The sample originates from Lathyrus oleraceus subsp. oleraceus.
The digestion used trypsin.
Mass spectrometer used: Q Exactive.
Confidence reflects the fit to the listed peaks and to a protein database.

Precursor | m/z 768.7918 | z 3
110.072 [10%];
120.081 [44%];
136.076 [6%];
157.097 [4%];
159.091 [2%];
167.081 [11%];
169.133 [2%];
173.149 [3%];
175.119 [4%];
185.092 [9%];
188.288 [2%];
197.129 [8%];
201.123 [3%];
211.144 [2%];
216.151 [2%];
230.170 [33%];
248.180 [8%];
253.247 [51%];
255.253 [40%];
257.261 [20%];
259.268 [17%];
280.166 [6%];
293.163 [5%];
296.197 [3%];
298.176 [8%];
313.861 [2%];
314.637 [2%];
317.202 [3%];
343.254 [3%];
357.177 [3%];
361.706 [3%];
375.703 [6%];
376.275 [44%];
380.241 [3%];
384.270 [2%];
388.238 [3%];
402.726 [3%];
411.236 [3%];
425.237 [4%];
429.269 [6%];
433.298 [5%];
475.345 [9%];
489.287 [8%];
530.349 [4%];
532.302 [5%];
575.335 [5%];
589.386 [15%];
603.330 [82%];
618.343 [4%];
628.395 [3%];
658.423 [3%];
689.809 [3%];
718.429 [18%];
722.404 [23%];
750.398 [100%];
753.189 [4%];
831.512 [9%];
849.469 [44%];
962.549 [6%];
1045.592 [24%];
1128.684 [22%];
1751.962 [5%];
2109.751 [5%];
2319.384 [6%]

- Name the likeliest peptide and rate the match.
  * [TMT6plex]-SATNFVLTLPSILENVK[TMT6plex], 0.99

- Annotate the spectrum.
  imm. F (120.08), PS-CO internal (157.10), PS-H2O internal (167.08), PS internal (185.09), SI internal (201.12), LP internal (211.14), cleaved tag (230.17), LPS-H2O internal (280.17), LPS internal (298.18), b1 (317.20), LEN internal (357.18), y1 (376.28), b2 (388.24), y2 (475.35), b3 (489.29), a4 (575.34), y3 (589.39), b4 (603.33), y4 (718.43), a5 (722.40), b5 (750.40), y5 (831.51), b6 (849.47), b7 (962.55), b8-H2O (1045.59), y8 (1128.68)

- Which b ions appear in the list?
  b1, b2, b3, b4, b5, b6 and b7.

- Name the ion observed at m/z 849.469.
  At m/z 849.469: b6, corresponding to the first 6 residues (SATNFV), charge 1+.

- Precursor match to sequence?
  With a calculated m/z of 768.7908, the error comes to +1.3 ppm.

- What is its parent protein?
  Argonaute 5 (KIW84_074528, A0A9D4VSM6, Pisum sativum), residues 964 to 980; it is shared, with other genes numbering 1.